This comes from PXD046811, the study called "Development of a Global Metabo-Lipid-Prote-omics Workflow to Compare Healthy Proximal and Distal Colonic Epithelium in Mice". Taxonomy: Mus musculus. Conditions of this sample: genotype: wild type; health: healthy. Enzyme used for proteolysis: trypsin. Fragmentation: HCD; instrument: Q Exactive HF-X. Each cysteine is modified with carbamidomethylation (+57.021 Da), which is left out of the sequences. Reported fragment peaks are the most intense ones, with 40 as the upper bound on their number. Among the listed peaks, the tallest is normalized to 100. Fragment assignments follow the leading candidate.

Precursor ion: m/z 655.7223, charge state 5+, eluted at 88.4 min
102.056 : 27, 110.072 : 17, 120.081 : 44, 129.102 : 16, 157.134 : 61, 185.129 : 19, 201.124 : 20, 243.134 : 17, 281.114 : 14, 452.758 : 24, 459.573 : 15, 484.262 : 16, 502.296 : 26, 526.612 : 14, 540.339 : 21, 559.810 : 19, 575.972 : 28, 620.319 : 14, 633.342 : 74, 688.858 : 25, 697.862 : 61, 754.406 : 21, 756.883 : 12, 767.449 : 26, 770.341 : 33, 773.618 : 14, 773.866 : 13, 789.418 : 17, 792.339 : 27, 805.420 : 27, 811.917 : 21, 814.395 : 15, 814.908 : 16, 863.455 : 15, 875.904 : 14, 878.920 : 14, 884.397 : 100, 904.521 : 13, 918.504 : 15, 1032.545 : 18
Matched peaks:
y4: 484.262
y7: 767.449
y8: 904.521
y8(2+): 452.758
y9(2+): 502.296
y10(2+): 559.810
y11(2+): 633.342
y12(2+): 697.862
y13(2+): 754.406
y14(2+): 811.917
b2: 185.129
b13(2+): 770.341
b15(2+): 884.397
y12-H2O(2+): 688.858
a2: 157.134
IE internal: 243.134
Imm-E: 102.056
Imm-H: 110.072
Imm-F: 120.081
Best match: ALDEEVHKQQDMDLDIEFDVHLGIAHTR (high, 90%)
Intensity explained: 64% | Cleavages seen: 11 of 27 | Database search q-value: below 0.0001 | Protein match: Glutamine--fructose-6-phosphate aminotransferase [isomerizing] 1 (Gfpt1, P47856) | Location: 68-95 | Organism: Mus musculus | Neutral mass: 3273.575 Da | Residues the ladder does not order: A1-L2, D3-D13, L22-I24, A25-R28